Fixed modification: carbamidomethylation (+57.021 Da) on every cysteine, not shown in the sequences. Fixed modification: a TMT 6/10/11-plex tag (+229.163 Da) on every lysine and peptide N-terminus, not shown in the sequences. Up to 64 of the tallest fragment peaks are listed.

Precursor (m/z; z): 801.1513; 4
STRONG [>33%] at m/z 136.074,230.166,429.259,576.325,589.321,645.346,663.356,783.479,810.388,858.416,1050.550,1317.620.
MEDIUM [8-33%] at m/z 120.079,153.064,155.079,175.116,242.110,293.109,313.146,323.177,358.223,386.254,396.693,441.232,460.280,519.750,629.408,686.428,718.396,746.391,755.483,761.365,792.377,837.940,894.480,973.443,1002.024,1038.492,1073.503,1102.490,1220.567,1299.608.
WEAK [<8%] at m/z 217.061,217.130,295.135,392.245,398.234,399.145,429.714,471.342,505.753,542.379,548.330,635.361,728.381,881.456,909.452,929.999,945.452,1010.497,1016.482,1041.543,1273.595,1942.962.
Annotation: y1 (175.116) | y4 (460.280) | y5 (589.321) | y7 (761.365) | y8 (858.416) | y8++ (429.714) | y10 (1016.482) | y11 (1073.503) | y12 (1220.567) | y13 (1317.620) | y14++ (837.940) | y15++ (894.480) | y16++ (929.999) | y18++ (1002.024) | y19++ (1050.550) | b1 (358.223) | b2 (429.259) | b3 (576.325) | b4 (663.356) | b5 (810.388) | b6 (973.443) | b7 (1102.490) | y13-H2O (1299.608) | y19-H2O++ (1041.543) | b4-H2O (645.346) | b5-CH4SO (746.391) | b5-H2O (792.377) | b6-CH4SO (909.452) | b7-CH4SO (1038.492) | a3 (548.330) | a4 (635.361) | a6 (945.452) | int. PG (155.079) | int. PGS (242.110) | int. YE (293.109) | int. PGSA (313.146) | int. PGDE (399.145) | int. LK (471.342) | int. ALK (542.379) | int. SALK (629.408) | int. PGSALK (783.479) | immonium F (120.079) | immonium Y (136.074) | intact tag (230.166)
Candidate sequences:
* QAFSM[Oxidation]YEPGSALKPFGGTPGDELATR, 99%
PTMs: oxidation on M5; Elemental formula: C137[13C]8H223N33[15N]2O44S; Calculated mass: 3200.6218 Da; Error: -14.3 ppm; Explained intensity: 86%; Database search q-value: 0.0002; Neutral mass: 3200.576 Da; Order taken from the database: G9-S10, G17-T18, G20-D21, L23-T25

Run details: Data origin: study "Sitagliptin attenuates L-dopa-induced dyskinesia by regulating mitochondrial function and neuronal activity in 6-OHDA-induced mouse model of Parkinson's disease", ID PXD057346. The sample analysed here came from Mus musculus. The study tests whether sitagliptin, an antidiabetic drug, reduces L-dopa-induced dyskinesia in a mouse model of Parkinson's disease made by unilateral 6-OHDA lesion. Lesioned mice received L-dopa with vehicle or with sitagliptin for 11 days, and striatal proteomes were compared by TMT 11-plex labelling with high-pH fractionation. The sample: run type: fraction series; material: striatum; mixed conditions: vehicle + L-dopa and sitagliptin + L-dopa; fraction: fraction 11. Enzymatic digestion was performed using trypsin. Fragmentation was carried out by HCD, with Orbitrap Exploris 240 as the instrument.